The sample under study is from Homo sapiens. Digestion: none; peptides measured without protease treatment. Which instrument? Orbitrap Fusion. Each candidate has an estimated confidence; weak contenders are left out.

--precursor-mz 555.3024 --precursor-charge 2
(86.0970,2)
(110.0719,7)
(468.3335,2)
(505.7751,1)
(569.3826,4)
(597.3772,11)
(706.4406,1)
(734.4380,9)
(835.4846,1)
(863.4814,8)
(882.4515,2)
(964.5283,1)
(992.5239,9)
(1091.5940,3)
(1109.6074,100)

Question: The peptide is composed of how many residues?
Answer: The peptide has 9 residues.

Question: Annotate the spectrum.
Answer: 468.3335 b4, 597.3772 b5 +E, 734.4380 b6 +H, 863.4814 b7 +E, 992.5239 b8 +E, 569.3826 a5, 706.4406 a6, 835.4846 a7, 964.5283 a8, 1109.6074 prec, 86.0970 immonium L/I, 110.0719 immonium H

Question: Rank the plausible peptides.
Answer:
- RVVLEHEEV	firm, 99%

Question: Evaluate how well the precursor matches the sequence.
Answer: A theoretical m/z of 555.3011 puts the error at +2.3 ppm.

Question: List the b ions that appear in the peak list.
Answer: b4, b5, b6, b7 and b8.